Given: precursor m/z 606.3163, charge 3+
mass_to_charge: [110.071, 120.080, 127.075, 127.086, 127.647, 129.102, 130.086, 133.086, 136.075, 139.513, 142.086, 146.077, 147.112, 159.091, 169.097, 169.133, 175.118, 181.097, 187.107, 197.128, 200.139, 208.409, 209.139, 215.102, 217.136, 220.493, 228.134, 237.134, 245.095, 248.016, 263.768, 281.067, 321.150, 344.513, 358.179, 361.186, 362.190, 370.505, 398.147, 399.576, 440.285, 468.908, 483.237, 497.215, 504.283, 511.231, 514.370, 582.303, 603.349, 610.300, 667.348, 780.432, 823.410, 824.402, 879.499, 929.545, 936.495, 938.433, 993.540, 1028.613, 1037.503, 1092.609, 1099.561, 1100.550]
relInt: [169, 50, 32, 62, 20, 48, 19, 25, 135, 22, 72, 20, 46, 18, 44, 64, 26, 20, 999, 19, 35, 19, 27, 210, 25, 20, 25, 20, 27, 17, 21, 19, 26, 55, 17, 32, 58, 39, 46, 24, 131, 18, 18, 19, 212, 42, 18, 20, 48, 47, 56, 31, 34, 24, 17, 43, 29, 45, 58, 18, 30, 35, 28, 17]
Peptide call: DVLMEHVNVLYPM[Oxidation]LK - near certain, 99%
Formula: C82H133N19O23S2 | Precursor mass error: +0.4 ppm | Backbone bonds with an ion: 8 of 14 | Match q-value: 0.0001 | Protein: Glycerol-3-phosphate acyltransferase (plsB, P58130) | Protein positions: 636-650 | Residues whose order the peaks leave open: D1-V2, L3-H6, P12-L14
Explained peaks:
y1+ 147.11
y4+ 504.28
y5+ 667.35
y6+ 780.43
y7+ 879.50
y8+ 993.54
y9+ 1092.61
b2+ 215.10
b7+ 824.40
b8+ 938.43
b9+ 1037.50
y1-H2O+ 129.10
y1-NH3+ 130.09
y4-CH4SO+ 440.29
y5-CH4SO+ 603.35
y8-CH4SO+ 929.55
y9-CH4SO+ 1028.61
a2+ 187.11
int(HV-CO) 209.14
int(HV) 237.13
int(PM[Oxidation]) 245.10
int(PM[Oxidation]L) 358.18
int(MEH) 398.15
int(MEHV) 497.22
int(LMEH) 511.23
immonium H 110.07
immonium Y 136.08

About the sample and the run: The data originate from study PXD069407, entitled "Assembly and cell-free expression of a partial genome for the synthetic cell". The sample: material: cell-free expression reaction (PURE system); time: 16 h at 37 °C; extract: tryptic digest. The sample was digested using trypsin. Instrument of acquisition: Q Exactive.